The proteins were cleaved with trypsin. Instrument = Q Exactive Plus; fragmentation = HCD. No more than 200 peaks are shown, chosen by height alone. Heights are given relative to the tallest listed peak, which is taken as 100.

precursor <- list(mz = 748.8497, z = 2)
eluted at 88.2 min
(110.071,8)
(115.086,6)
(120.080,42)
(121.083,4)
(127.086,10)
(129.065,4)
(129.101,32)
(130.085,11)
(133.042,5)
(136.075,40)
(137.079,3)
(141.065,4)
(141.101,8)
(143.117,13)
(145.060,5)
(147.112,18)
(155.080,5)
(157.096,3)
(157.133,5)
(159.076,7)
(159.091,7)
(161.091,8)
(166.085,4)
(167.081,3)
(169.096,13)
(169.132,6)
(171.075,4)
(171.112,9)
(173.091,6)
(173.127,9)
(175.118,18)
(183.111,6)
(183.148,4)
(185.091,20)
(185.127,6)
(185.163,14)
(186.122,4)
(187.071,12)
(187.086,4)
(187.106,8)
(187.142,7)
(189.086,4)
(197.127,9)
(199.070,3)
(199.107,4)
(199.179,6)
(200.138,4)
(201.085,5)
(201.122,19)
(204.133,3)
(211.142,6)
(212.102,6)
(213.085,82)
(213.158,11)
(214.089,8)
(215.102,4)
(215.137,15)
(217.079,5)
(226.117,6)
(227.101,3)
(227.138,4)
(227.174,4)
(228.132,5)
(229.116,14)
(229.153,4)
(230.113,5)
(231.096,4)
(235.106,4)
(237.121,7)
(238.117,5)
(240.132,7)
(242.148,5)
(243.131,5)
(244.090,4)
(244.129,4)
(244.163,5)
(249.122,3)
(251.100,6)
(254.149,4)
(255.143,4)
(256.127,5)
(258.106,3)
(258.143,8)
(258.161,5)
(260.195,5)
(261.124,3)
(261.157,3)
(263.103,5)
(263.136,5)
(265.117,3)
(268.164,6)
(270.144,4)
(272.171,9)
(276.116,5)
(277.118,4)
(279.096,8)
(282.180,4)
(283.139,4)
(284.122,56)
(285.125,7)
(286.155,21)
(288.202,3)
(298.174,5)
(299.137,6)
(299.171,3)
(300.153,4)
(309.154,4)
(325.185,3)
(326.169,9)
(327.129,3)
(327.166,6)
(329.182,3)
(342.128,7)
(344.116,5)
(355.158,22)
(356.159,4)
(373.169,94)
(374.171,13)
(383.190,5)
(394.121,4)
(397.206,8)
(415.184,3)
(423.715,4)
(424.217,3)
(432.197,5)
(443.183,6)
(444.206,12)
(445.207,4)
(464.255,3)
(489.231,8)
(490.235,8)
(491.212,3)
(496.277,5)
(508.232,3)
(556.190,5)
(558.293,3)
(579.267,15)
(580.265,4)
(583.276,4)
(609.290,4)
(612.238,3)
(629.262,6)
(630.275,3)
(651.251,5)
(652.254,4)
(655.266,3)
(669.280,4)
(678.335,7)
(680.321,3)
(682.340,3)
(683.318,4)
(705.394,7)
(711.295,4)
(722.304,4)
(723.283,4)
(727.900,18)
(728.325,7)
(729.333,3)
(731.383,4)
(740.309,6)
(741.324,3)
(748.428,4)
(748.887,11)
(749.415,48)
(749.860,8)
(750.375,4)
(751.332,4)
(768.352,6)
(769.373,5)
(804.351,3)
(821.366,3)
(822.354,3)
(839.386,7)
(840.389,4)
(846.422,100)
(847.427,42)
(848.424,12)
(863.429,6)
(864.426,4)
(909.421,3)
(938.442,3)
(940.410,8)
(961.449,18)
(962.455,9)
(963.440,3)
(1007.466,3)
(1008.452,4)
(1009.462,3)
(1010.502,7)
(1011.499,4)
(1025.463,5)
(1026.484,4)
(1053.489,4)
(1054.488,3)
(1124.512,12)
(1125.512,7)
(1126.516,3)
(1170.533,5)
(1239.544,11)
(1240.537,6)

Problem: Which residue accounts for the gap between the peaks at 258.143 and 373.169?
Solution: Gap of 115.026 observed, consistent with residue mass 115.027 for aspartate (D).

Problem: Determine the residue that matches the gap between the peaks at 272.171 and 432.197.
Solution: The residue matching the gap of 160.026 is cysteine (C) with carbamidomethylation, residue mass 160.031.

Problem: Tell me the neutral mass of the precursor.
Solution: Using (m/z − 1.00728) × 2, the mass is 1495.685 Da.

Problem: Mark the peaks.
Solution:
846.422: y7
373.169: b4
284.122: internal DPA
120.080: immonium F
847.427: y7 13C
136.075: immonium Y
355.158: b4-H2O
175.118: y1
961.449: y8
579.267: y4
374.171: b4 13C
1124.512: y9
848.424: y7 13C2
1239.544: y10
962.455: y8 13C
272.171: y2
258.143: b3
1125.512: y9 13C
678.335: y5
285.125: internal DPA 13C
240.132: b3-H2O
1240.537: y10 13C
268.164: internal PAV
145.060: b2
432.197: y3
383.190: internal DPAV
133.042: immonium C(cam)
651.251: b6
121.083: immonium F 13C
255.143: y2-NH3
423.715: y7++
394.121: internal DYD
580.265: y4 13C
652.254: b6 13C
356.159: b4-H2O 13C
424.217: y7++ 13C
137.079: immonium Y 13C
1126.516: y9 13C2

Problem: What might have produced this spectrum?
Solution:
1) SGIDYDPAVFC[Carbamidomethyl]PR (0.99)

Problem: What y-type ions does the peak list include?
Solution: y1, y2, y3, y4, y5, y7, y8, y9 and y10.

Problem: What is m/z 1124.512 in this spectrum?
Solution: The peak at m/z 1124.512 comes from y9, that is, the last 9 residues (YDPAVFCPR), charge 1+.

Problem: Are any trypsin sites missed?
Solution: No missed sites.